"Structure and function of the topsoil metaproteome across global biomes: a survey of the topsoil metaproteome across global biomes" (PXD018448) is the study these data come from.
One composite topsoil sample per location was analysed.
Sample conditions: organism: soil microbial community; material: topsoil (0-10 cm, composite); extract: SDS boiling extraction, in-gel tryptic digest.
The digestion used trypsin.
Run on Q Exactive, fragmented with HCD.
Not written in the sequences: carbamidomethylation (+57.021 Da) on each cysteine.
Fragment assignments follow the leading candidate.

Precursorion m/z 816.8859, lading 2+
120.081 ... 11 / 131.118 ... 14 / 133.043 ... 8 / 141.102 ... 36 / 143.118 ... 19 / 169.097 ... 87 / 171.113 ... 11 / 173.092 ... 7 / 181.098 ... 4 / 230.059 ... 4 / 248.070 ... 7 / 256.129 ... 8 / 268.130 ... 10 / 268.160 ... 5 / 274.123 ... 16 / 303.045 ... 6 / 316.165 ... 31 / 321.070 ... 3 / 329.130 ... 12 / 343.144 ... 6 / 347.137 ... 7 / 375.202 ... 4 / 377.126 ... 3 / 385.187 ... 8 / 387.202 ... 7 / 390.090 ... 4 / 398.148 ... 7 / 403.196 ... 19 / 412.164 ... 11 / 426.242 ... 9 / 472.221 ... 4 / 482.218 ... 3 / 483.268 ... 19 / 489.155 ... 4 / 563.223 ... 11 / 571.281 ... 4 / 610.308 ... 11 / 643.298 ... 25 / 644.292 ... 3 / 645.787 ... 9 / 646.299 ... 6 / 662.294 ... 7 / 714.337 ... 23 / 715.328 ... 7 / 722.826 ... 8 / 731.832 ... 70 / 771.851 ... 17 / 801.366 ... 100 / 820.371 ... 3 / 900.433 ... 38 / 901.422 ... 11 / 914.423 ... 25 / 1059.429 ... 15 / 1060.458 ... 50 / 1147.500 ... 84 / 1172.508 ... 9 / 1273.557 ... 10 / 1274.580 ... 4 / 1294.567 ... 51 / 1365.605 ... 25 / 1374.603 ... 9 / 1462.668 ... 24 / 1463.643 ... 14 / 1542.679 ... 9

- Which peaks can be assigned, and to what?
  * 173.092 = y2 +PG
* 426.242 = y4 +PR
* 483.268 = y5 +G
* 643.298 = y6 +C
* 714.337 = y7 +A
* 801.366 = y8 +S
* 900.433 = y9 +V
* 1060.458 = y10 +C
* 1147.500 = y11 +S
* 1294.567 = y12 +F
* 1365.605 = y13 +A
* 1462.668 = y14 +P
* 731.832 = y14 2+
* 171.113 = b2 +AV
* 722.826 = y14-H2O 2+
* 715.328 = b7-H2O
* 901.422 = b9-H2O
* 143.118 = a2
* 141.102 = PA-CO internal
* 169.097 = PA internal
* 230.059 = SC-H2O internal
* 248.070 = SC internal
* 316.165 = PAF internal
* 329.130 = SCV-H2O internal
* 347.137 = SCV internal
* 403.196 = PAFS internal
* 662.294 = PAFSCV internal
* 120.081 = Imm-F
* 133.043 = Imm-C(cam)

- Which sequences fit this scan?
  AVPAFSCVSACGPRPG [very high, 99%]

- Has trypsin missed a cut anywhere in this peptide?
  No missed cleavages.

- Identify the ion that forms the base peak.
  The ion y8 accounts for m/z 801.366: the last 8 residues (SACGPRPG), charge 1+.